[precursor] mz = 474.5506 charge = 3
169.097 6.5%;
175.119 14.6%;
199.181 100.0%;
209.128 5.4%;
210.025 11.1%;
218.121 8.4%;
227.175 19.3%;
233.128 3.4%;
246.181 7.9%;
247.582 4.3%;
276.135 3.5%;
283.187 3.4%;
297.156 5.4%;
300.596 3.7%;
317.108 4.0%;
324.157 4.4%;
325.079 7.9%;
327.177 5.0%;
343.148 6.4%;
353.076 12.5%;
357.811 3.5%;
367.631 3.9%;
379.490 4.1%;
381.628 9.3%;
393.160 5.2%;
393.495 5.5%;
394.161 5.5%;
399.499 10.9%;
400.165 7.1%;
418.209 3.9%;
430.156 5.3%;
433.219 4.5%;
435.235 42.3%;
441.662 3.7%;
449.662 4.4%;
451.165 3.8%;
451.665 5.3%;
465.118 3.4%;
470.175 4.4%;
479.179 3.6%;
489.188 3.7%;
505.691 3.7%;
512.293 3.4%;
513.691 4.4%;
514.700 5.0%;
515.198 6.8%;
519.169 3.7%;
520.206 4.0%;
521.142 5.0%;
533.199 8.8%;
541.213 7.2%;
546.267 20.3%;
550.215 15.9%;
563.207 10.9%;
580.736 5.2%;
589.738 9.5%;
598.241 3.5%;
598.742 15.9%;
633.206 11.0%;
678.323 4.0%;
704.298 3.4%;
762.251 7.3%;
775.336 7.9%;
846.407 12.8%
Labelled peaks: -
Assignment: none found
Measured neutral mass: 1420.630 Da

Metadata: The sample under study is from Homo sapiens. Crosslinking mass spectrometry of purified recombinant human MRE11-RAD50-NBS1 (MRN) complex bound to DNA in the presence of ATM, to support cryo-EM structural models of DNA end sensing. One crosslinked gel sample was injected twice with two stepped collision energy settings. Sample details: material: purified recombinant MRN complex with ATM and DNA; strain: Expi293F (expression host); treatment: BS3 crosslinking with 80 bp dsDNA, ATP and ATM; extract: in-gel trypsin digest. Protease used: trypsin. What were the spectra measured on? Orbitrap Exploris 480. The peak lists were processed by MaxQuant, which moves fragments of known charge to their 1+ m/z.